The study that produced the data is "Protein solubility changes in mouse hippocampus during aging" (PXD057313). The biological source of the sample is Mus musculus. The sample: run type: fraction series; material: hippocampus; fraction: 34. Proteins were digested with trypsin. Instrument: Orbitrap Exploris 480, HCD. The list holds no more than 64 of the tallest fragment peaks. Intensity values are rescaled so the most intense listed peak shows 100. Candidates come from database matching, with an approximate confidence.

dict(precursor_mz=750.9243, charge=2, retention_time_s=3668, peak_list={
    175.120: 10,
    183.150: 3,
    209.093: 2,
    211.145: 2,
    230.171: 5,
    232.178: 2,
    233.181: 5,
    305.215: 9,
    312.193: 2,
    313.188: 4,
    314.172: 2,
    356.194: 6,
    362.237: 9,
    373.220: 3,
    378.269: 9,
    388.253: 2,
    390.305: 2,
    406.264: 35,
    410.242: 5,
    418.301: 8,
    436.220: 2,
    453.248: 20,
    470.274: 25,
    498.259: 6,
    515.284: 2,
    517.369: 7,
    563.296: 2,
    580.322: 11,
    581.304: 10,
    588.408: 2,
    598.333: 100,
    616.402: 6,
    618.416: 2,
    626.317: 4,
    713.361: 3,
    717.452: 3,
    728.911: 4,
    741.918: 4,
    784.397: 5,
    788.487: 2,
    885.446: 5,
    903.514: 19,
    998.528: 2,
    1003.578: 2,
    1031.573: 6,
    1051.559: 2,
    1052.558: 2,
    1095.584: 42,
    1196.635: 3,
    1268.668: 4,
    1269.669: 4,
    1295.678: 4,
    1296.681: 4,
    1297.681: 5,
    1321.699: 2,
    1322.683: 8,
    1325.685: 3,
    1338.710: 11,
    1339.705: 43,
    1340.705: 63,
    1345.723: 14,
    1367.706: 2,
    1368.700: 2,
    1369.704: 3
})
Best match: (tmtpro)-TPLTADQPPTR
Match confidence: high, 99%
Intensity explained: 59% | Bonds covered: 9 of 10 | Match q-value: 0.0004 | Order taken from the database: P9-T10
Assigned peaks:
y5: 598.333
y10: 1095.584
b1: 406.264
y4: 470.274
y4-17: 453.248
b6: 903.514
y5-18: 580.322
y5-17: 581.304
y1: 175.120
whole tag: 305.215
a1: 378.269
y3-17: 356.194
internal-PLTAD: 498.259
b3: 616.402
b7: 1031.573
y7: 784.397
y8: 885.446
internal-PLTADQ: 626.317
parent-18^2+: 741.918
b4: 717.452
y3: 373.220
y6: 713.361
internal-PL-28: 183.150
b5: 788.487
a7: 1003.578
y9: 998.528
internal-PLT: 312.193
a3: 588.408
internal-PL: 211.145